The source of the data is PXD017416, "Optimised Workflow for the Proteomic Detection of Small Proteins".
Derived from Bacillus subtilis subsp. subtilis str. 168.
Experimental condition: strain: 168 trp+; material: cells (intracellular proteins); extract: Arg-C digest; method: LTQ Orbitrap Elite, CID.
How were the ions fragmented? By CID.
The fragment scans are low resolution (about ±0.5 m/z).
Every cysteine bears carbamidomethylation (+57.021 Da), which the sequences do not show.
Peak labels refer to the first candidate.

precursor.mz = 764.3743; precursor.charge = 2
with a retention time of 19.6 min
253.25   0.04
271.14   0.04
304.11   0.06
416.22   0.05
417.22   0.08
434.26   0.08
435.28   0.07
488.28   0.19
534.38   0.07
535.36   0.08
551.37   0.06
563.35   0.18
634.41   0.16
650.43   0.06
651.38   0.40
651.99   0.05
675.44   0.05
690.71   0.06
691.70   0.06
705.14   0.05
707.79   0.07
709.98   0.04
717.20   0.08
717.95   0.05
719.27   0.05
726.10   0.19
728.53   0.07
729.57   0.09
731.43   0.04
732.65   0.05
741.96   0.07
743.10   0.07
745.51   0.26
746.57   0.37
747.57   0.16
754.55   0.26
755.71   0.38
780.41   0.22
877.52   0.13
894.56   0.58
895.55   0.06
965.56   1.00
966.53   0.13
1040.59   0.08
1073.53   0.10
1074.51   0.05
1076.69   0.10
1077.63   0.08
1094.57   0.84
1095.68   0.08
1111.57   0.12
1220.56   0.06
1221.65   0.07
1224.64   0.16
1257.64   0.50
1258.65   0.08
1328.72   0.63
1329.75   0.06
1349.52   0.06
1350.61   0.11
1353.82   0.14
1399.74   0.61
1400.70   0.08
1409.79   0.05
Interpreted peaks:
b(3)-H2O	253.25
b(3)	271.14
y(2)	304.11
b(4)-H2O	416.22
y(3) or b(4)-NH3	417.22
b(4)	434.26
y(4)	488.28
a(5)	535.36
b(5)	563.35
b(6)	634.41
y(5)	651.38
b(7)-NH3	731.43
p-H2O++	755.71
y(6)	780.41
b(8)	877.52
y(7)	894.56
y(7) M+1	895.55
y(8)	965.56
y(8) M+1	966.53
b(9)	1040.59
y(9)	1094.57
y(9) M+1	1095.68
b(10)	1111.57
b(11)	1224.64
y(10)	1257.64
y(10) M+1	1258.65
y(11)	1328.72
y(11) M+1	1329.75
b(12)	1353.82
y(12)	1399.74
y(12) M+1	1400.70
Putative peptide: KAAYEANEYAIER
How sure: confident
PTMs: none
Share of listed intensity explained: 70%
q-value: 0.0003
Source protein: Molybdopterin synthase catalytic subunit (moaE, O31705)
Residues: 102-114